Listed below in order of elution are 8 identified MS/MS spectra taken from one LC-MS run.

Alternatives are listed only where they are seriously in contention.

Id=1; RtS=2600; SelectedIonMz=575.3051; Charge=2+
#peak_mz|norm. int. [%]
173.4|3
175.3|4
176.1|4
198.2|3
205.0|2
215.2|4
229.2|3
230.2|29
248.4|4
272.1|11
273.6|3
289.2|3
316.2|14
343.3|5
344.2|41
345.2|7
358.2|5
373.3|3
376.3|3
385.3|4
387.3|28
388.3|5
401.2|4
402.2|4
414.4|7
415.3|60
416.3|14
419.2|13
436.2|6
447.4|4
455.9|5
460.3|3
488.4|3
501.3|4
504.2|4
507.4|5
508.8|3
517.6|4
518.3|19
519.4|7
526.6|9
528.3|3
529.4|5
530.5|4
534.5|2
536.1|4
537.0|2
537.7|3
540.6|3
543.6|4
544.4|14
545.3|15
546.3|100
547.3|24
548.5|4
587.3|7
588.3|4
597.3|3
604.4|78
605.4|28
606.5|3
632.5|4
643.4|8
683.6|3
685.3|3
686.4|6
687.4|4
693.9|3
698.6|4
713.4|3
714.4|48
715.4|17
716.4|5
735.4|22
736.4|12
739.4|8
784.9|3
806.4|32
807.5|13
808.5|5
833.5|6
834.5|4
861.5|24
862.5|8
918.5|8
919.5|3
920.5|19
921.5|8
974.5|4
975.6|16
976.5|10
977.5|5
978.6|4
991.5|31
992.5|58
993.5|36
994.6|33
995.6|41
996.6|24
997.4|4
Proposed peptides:
1) (tmt)-NAMPAFGGR (prob. 99%)
Intensity explained: 56%
Bond coverage: 8 of 8
Residues whose order the peaks leave open: none
Explained peaks: 175.3 (y1), 272.1 (y3-NH3), 289.2 (y3), 316.2 (a1), 344.2 (b1), 387.3 (a2), 415.3 (b2), 416.3 (b2 13C), 419.2 (y4-NH3), 507.4 (y5), 518.3 (a3), 528.3 (b3-H2O), 529.4 (b3-NH3), 546.3 (b3), 547.3 (b3 13C), 587.3 (y6-NH3), 604.4 (y6), 605.4 (y6 13C), 643.4 (b4), 686.4 (a5), 714.4 (b5), 715.4 (b5 13C), 735.4 (y7), 736.4 (y7 13C), 806.4 (y8), 807.5 (y8 13C), 833.5 (a6), 861.5 (b6), 862.5 (b6 13C), 918.5 (b7), 919.5 (b7 13C), 975.6 (b8), 976.5 (b8 13C)

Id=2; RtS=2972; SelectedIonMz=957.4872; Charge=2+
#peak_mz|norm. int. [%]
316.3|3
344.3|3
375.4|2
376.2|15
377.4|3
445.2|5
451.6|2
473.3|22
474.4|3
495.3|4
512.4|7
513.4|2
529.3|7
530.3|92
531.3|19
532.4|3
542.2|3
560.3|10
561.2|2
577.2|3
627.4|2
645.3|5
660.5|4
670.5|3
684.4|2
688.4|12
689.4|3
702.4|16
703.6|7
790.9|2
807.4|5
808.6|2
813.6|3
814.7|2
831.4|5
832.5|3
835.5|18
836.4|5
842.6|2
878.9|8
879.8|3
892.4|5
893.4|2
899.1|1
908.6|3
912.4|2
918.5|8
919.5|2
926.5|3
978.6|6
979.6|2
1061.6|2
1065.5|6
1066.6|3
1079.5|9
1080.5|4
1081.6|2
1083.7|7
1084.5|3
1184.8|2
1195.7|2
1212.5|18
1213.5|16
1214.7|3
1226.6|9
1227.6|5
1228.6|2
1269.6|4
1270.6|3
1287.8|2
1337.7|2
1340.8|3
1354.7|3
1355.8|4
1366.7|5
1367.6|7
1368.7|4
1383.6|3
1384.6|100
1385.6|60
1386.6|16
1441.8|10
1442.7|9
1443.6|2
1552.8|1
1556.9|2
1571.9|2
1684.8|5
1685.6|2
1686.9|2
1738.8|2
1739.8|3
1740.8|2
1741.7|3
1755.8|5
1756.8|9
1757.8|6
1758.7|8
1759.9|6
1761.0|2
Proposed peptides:
1) (tmt)-NESQFTFEGDGPK(tmt) (prob. 98%)
Intensity explained: 76%
Bond coverage: 11 of 12
Residues whose order the peaks leave open: G11-P12
Explained peaks: 316.3 (a1), 344.3 (b1), 376.2 (y1), 377.4 (y1 13C), 445.2 (a2), 473.3 (b2 or y2), 512.4 (y3-H2O), 530.3 (y3), 531.3 (y3 13C), 542.2 (b3-H2O), 560.3 (b3), 561.2 (b3 13C), 627.4 (y4-H2O), 645.3 (y4), 688.4 (b4), 689.4 (b4 13C), 702.4 (y5), 703.6 (y5 13C), 807.4 (a5), 831.4 (y6), 832.5 (y6 13C), 835.5 (b5), 836.4 (b5 13C), 918.5 (b6-H2O), 978.6 (y7), 979.6 (y7 13C), 1061.6 (y8-H2O), 1065.5 (b7-H2O), 1079.5 (y8), 1080.5 (y8 13C), 1083.7 (b7), 1084.5 (b7 13C), 1212.5 (b8), 1213.5 (b8 13C), 1226.6 (y9), 1227.6 (y9 13C), 1269.6 (b9), 1270.6 (b9 13C), 1354.7 (y10), 1366.7 (b10-H2O), 1367.6 (b10-NH3), 1368.7 (b10-NH3 13C), 1384.6 (b10), 1385.6 (b10 13C), 1441.8 (y11), 1442.7 (y11 13C), 1552.8 (y12-H2O)

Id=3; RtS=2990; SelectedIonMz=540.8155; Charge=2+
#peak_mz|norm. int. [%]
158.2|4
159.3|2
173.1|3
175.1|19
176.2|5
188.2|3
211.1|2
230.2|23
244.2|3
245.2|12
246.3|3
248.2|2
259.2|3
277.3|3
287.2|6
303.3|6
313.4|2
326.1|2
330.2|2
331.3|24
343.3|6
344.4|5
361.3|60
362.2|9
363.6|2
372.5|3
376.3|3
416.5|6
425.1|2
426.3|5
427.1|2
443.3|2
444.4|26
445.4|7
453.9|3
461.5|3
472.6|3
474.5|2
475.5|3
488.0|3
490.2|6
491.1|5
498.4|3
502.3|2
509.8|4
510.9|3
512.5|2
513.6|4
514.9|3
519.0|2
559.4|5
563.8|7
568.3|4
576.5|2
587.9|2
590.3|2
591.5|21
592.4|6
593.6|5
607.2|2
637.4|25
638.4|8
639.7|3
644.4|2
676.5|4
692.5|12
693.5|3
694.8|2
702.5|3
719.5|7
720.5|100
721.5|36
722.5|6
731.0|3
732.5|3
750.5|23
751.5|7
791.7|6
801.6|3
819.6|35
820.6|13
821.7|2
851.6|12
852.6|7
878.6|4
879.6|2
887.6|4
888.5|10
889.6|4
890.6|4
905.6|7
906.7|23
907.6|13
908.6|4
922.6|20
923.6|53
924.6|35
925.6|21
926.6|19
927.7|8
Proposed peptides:
1) (tmt)-TIFEVSR (prob. 99%)
Intensity explained: 58%
Bond coverage: 6 of 6
Residues whose order the peaks leave open: none
Explained peaks: 158.2 (y1-NH3), 175.1 (y1), 244.2 (y2-H2O), 245.2 (y2-NH3), 303.3 (a1), 331.3 (b1), 343.3 (y3-H2O), 361.3 (y3), 362.2 (y3 13C), 416.5 (a2), 426.3 (b2-H2O), 444.4 (b2), 445.4 (b2 13C), 490.2 (y4), 591.5 (b3), 592.4 (b3 13C), 637.4 (y5), 638.4 (y5 13C), 692.5 (a4), 702.5 (b4-H2O), 720.5 (b4), 721.5 (b4 13C), 732.5 (y6-H2O), 750.5 (y6), 751.5 (y6 13C), 801.6 (b5-H2O), 819.6 (b5), 820.6 (b5 13C), 888.5 (b6-H2O), 889.6 (b6-H2O 13C), 906.7 (b6), 907.6 (b6 13C)

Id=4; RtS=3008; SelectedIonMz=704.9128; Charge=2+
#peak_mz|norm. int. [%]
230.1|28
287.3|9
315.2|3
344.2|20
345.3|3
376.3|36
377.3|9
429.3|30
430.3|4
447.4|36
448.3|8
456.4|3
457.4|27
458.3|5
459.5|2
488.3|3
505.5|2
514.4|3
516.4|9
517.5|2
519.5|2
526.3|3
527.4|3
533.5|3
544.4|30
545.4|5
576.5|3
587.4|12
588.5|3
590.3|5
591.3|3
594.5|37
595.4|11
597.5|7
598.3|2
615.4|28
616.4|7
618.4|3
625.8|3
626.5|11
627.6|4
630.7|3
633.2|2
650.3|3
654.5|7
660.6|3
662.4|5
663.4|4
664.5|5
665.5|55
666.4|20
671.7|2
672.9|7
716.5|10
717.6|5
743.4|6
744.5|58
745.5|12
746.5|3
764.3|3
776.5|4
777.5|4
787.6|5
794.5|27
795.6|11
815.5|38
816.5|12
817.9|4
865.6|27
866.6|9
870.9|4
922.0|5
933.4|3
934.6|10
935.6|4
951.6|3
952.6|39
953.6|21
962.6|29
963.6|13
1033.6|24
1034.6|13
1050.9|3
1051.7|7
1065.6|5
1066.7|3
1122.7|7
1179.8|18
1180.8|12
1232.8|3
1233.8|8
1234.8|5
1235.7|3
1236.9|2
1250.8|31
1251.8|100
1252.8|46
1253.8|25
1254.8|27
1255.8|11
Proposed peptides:
1) (tmt)-GGLSAEAFAK(tmt) (prob. 99%)
Intensity explained: 62%
Bond coverage: 9 of 9
Residues whose order the peaks leave open: none
Explained peaks: 287.3 (b1), 344.2 (b2), 376.3 (y1), 377.3 (y1 13C), 429.3 (a3), 447.4 (y2), 448.3 (y2 13C), 457.4 (b3), 458.3 (b3 13C), 516.4 (a4), 526.3 (b4-H2O), 544.4 (b4), 545.4 (b4 13C), 587.4 (a5), 594.5 (y3), 595.4 (y3 13C), 597.5 (b5-H2O), 598.3 (b5-H2O 13C), 615.4 (b5), 616.4 (b5 13C), 665.5 (y4), 666.4 (y4 13C), 716.5 (a6), 744.5 (b6), 745.5 (b6 13C), 776.5 (y5-H2O), 794.5 (y5), 795.6 (y5 13C), 815.5 (b7), 816.5 (b7 13C), 865.6 (y6), 866.6 (y6 13C), 934.6 (y7-H2O or a8), 952.6 (y7), 953.6 (y7 13C), 962.6 (b8), 963.6 (b8 13C), 1033.6 (b9), 1034.6 (b9 13C), 1065.6 (y8), 1066.7 (y8 13C), 1122.7 (y9)

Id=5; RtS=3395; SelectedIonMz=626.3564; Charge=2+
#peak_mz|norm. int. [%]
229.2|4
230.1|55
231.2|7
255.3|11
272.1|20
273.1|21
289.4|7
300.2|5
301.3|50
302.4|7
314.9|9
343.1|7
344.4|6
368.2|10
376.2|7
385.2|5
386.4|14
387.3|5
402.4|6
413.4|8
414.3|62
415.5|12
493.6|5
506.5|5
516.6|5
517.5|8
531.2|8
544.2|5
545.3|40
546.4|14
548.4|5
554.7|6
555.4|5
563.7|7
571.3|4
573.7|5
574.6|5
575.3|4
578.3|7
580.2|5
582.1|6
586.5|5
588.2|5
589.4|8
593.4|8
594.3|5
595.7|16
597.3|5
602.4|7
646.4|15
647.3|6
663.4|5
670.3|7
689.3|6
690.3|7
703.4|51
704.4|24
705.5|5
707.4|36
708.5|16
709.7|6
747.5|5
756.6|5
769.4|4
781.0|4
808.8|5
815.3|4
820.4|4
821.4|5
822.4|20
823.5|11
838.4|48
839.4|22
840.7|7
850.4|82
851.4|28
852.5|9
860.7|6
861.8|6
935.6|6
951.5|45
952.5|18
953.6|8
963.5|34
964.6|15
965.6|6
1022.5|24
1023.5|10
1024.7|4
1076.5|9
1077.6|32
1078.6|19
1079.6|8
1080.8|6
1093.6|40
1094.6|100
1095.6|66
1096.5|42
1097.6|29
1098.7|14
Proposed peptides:
1) (tmt)-ALMTGFINR (prob. 99%)
Intensity explained: 51%
Bond coverage: 8 of 8
Residues whose order the peaks leave open: none
Explained peaks: 272.1 (y2-NH3), 273.1 (a1), 301.3 (b1), 385.2 (y3-NH3), 386.4 (a2), 402.4 (y3), 414.3 (b2), 415.5 (b2 13C), 545.3 (b3), 546.4 (b3 13C), 589.4 (y5-NH3), 646.4 (b4), 647.3 (b4 13C), 689.3 (y6-H2O), 690.3 (y6-NH3), 703.4 (b5), 704.4 (b5 13C), 707.4 (y6), 708.5 (y6 13C), 820.4 (y7-H2O), 821.4 (y7-NH3), 822.4 (a6), 838.4 (y7), 839.4 (y7 13C), 850.4 (b6), 851.4 (b6 13C), 935.6 (a7), 951.5 (y8), 952.5 (y8 13C), 963.5 (b7), 964.6 (b7 13C), 1077.6 (b8), 1078.6 (b8 13C)

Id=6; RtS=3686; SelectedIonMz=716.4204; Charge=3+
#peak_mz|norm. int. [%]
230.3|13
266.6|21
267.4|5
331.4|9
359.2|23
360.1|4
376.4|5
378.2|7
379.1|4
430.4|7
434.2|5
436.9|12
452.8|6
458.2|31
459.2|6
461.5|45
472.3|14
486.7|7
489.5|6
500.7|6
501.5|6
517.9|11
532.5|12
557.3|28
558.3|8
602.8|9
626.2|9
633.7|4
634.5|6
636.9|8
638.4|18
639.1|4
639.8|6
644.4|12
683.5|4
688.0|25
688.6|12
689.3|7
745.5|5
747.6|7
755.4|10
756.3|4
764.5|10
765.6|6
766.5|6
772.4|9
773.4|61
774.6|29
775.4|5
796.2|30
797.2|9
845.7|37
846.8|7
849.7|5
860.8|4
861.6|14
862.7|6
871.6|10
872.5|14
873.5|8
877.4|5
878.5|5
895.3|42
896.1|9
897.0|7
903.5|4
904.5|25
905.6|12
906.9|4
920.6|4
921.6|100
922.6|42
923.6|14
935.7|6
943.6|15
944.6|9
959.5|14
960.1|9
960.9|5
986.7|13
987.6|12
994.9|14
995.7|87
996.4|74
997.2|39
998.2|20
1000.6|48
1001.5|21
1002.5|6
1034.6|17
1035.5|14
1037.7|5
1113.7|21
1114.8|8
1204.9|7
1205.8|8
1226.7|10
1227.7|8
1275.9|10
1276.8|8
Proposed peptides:
1) (tmt)-EVVSEVAGLLPYEK(tmt)R (prob. 99%)
Intensity explained: 58%
Bond coverage: 12 of 14
Residues whose order the peaks leave open: P11-Y12, K14-R15
Explained peaks: 331.4 (y3^2), 359.2 (b1), 360.1 (b1 13C), 430.4 (a2), 458.2 (b2), 459.2 (b2 13C), 461.5 (y5^2), 472.3 (b7^2), 517.9 (y6^2), 532.5 (y2), 557.3 (b3), 558.3 (b3 13C), 602.8 (y8^2), 638.4 (y9^2), 644.4 (b4), 688.0 (y10^2), 755.4 (b5-H2O), 756.3 (b5-H2O 13C), 773.4 (b5), 774.6 (b5 13C), 796.2 (y12^2), 845.7 (y13^2), 872.5 (b6), 873.5 (b6 13C), 895.3 (y14^2), 903.5 (y5-H2O), 904.5 (y5-NH3), 905.6 (y5-NH3 13C), 921.6 (y5), 922.6 (y5 13C), 943.6 (b7), 944.6 (b7 13C), 1000.6 (b8), 1001.5 (b8 13C), 1034.6 (y6), 1035.5 (y6 13C), 1113.7 (b9), 1114.8 (b9 13C), 1204.9 (y8), 1226.7 (b10), 1227.7 (b10 13C), 1275.9 (y9), 1276.8 (y9 13C)

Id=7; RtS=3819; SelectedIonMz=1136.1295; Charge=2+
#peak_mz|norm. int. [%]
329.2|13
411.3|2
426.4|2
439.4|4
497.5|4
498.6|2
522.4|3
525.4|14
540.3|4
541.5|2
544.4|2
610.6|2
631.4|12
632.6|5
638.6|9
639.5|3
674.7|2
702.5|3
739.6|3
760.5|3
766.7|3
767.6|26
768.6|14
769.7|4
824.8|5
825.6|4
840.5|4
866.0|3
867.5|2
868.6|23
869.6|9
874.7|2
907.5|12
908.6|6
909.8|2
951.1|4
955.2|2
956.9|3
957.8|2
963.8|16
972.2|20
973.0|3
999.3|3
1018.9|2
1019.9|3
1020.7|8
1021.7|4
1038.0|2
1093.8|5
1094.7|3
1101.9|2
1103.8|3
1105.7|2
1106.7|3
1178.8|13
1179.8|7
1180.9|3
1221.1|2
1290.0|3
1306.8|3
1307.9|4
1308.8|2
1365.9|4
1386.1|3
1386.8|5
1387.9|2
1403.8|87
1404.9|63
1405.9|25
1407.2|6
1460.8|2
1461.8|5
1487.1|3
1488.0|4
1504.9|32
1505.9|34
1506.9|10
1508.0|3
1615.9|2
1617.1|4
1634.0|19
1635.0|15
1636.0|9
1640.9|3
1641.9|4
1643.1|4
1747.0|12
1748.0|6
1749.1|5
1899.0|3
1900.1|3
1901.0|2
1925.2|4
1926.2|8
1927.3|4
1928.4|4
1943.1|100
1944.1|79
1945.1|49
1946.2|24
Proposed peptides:
1) (tmt)-VPVLETPQGTIFESNAIAR (prob. 99%)
Intensity explained: 70%
Bond coverage: 13 of 18
Residues whose order the peaks leave open: G9-T10, N15-R19
Explained peaks: 329.2 (b1), 426.4 (b2), 497.5 (a3), 525.4 (b3), 544.4 (y5), 610.6 (a4), 631.4 (y6), 632.6 (y6 13C), 638.6 (b4), 639.5 (b4 13C), 702.5 (y13^2), 739.6 (a5), 760.5 (y7), 767.6 (b5), 768.6 (b5 13C), 840.5 (a6), 868.6 (b6), 869.6 (b6 13C), 907.5 (y8), 908.6 (y8 13C), 972.2 (y18^2), 1020.7 (y9), 1021.7 (y9 13C), 1093.8 (b8), 1094.7 (b8 13C), 1178.8 (y11), 1179.8 (y11 13C), 1306.8 (y12), 1386.8 (y13-NH3), 1387.9 (y13-NH3 13C), 1403.8 (y13), 1404.9 (y13 13C), 1504.9 (y14), 1505.9 (y14 13C), 1615.9 (y15-H2O), 1634.0 (y15), 1635.0 (y15 13C), 1640.9 (b13), 1747.0 (y16), 1748.0 (y16 13C), 1943.1 (y18), 1944.1 (y18 13C)

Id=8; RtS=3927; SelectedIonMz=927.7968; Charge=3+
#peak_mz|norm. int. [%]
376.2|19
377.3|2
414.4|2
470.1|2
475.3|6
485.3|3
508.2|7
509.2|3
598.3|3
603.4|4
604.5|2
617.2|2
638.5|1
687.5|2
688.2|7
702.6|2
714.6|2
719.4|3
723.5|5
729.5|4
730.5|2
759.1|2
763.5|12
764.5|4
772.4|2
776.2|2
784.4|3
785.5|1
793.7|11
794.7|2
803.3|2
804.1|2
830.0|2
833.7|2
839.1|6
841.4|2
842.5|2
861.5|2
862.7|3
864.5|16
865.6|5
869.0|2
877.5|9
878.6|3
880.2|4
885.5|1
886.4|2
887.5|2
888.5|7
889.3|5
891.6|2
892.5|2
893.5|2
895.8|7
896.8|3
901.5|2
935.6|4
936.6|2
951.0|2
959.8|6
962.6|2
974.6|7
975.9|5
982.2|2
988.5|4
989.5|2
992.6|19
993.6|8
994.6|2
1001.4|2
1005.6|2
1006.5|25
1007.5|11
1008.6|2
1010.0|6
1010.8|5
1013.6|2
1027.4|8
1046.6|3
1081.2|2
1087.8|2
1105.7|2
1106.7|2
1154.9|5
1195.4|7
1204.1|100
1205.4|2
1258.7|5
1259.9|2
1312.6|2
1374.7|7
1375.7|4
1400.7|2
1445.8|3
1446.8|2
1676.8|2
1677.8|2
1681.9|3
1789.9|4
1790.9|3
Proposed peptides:
1) (tmt)-YDPNWTPDGVAC(cam)ALGATC(cam)QVK(tmt) (prob. 99%)
Intensity explained: 46%
Bond coverage: 13 of 20
Residues whose order the peaks leave open: Y1-D2, P3-N4, W5-T6, P7-V10, C12-A13
Explained peaks: 376.2 (y1), 377.3 (y1 13C), 475.3 (y2), 508.2 (b2), 509.2 (b2 13C), 603.4 (y3), 604.5 (y3 13C), 719.4 (b4), 723.5 (b11^2), 763.5 (y4), 764.5 (y4 13C), 830.0 (b13-H2O^2), 839.1 (b13^2), 864.5 (y5), 865.6 (y5 13C), 877.5 (a5), 887.5 (b5-H2O), 935.6 (y6), 936.6 (y6 13C), 974.6 (y7-H2O), 988.5 (b6-H2O), 989.5 (b6-H2O 13C), 992.6 (y7), 993.6 (y7 13C), 1006.5 (b6), 1007.5 (b6 13C), 1010.0 (b17^2), 1105.7 (y8), 1106.7 (y8 13C), 1258.7 (b9-NH3), 1259.9 (b9-NH3 13C), 1374.7 (b10), 1375.7 (b10 13C), 1445.8 (b11), 1446.8 (b11 13C), 1676.8 (b13), 1677.8 (b13 13C), 1789.9 (b14), 1790.9 (b14 13C)

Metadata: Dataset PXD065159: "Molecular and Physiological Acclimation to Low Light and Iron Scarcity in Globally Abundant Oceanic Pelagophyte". The sample under study is from Pelagomonas calceolata. The study examines how the marine pelagophyte Pelagomonas calceolata acclimates to combined iron and light limitation. Cultures grown at high or low light and iron replete, deplete, or iron-resupplied were sampled at day and night for TMT-labelled proteomics, pooled into five TMT 10-plex sets with internal reference channels and fractionated by high-pH chromatography. Sample details: strain: CCMP1756; material: cells; medium: Aquil synthetic seawater; mixed conditions: iron replete, deplete and resupply at high and low light, day and night, plus pooled reference; fraction: 3. The digest was prepared with trypsin. The instrument in this experiment was LTQ Orbitrap Velos; ions were fragmented by CID. Fragment m/z values are accurate only to about 0.5.